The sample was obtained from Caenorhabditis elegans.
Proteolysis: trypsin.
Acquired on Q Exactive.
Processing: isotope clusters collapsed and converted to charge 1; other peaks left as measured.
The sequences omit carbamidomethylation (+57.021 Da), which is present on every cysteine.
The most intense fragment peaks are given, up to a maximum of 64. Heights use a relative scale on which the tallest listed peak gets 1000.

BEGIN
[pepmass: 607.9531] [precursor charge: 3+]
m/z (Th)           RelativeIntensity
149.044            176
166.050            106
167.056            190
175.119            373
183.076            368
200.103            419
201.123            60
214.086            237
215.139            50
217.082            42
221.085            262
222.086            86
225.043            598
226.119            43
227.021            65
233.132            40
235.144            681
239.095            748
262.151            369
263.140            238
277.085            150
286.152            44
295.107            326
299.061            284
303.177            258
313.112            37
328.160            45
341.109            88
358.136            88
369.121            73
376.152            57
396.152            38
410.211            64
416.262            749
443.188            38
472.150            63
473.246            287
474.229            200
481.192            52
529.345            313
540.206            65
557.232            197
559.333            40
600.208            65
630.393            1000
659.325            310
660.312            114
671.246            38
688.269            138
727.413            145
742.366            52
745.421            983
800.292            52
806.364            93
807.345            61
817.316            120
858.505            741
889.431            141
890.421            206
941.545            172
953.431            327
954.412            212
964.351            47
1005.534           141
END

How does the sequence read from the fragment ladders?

With m/z 607.9531 and charge 3+, the precursor has a neutral mass of 1820.837 Da.

y ladder as read from the C-terminus, with water plus a proton (19.018) as the base:
y1 175.119: +156.101 = R
y2 303.177: +128.058 = Q
y3 416.262: +113.085 = L/I
y4 529.345: +113.083 = L/I
y5 630.393: +101.048 = T
y6 745.421: +115.028 = D
y7 858.505: +113.084 = L/I
y8 1005.534: +147.029 = M(+15.99)
Remaining mass between the last y ion and MH+: 816.31 = residues not identified by this step

The b ions, taken from the N-terminus, build up from a proton (1.007):
b2 200.103: +199.096 = a gap that may be A + Q (this step gives no order)
b3 328.160: +128.057 = Q
b4 443.188: +115.028 = D
b5 557.232: +114.044 = N
b6 688.269: +131.037 = M
b7 817.316: +129.047 = E
b8 964.351: +147.035 = M(+15.99)

Result: {199.096}QDNMEM[Oxidation]LDTLLQR, incomplete where a mass is shown. Each L may be isoleucine.

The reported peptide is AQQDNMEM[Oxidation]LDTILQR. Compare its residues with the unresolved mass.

The gap of 199.096 is AQ, calculated 199.096.
Whole peptide: calculated 1820.840 Da, measured 1820.837.

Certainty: near certain, 99%
Peak labels: y1 = 175.12, y2 = 303.18, y3 = 416.26, y4 = 529.35, y5 = 630.39, y6 = 745.42, y7 = 858.51, y8 = 1005.53, b2 = 200.10, b3 = 328.16, b4 = 443.19, b5 = 557.23, b6 = 688.27, b7 = 817.32, b8 = 964.35, y2-17 = 286.15, y6-18 = 727.41, y8-64 = 941.55, b2-17 = 183.08, b5-17 = 540.21, b6-17 = 671.25, b7-17 = 800.29, int TI = 215.14, int DT = 217.08, int EM[Oxidation] = 277.09, int QDN = 358.14, int M[Oxidation]LD = 376.15